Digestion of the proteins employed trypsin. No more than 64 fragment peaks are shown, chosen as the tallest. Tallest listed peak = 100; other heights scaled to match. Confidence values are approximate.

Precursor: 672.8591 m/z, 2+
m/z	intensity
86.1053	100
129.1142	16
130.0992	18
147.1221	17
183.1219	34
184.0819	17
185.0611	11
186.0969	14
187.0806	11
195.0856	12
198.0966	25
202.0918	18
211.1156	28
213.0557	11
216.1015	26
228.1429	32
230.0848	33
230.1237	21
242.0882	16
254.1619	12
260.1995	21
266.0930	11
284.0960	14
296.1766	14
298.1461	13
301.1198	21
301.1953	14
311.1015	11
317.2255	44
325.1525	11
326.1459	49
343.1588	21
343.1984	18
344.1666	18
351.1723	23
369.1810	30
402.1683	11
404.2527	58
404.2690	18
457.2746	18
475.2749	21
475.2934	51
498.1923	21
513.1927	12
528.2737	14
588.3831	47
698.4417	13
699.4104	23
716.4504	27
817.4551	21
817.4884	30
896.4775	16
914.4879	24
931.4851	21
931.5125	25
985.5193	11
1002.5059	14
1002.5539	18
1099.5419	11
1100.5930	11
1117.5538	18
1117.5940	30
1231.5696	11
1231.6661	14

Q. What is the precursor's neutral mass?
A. 1343.704 Da [(m/z − 1.00728) × 2].

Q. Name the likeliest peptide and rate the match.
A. INDANTQIASGLK [confident]

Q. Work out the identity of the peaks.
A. 260.1995 -> y2, 317.2255 -> y3, 404.2527 -> y4, 475.2934 -> y5, 588.3831 -> y6, 817.4884 -> y8, 931.5125 -> y9, 1002.5539 -> y10, 1117.5940 -> y11, 343.1588 -> b3, 457.2746 -> y5-H2O, 699.4104 -> y7-NH3, 914.4879 -> y9-NH3, 985.5193 -> y10-NH3, 325.1525 -> b3-H2O, 216.1015 -> int ASG, 343.1984 -> int TQI, 402.1683 -> int DANT

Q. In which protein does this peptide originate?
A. Flagellar hook-associated protein FlgL (flgL, A0AAW9KUA9, Helicobacter pylori), residues 23 to 35; number of other genes with the same peptide: 6.

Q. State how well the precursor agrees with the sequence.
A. m/z calculated: 672.8595. Resulting error: -0.6 ppm.

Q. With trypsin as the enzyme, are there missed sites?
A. Zero missed sites.

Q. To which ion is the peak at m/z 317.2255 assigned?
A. At m/z 317.2255 the ion is y3, which denotes the last 3 residues (GLK), charge 1+.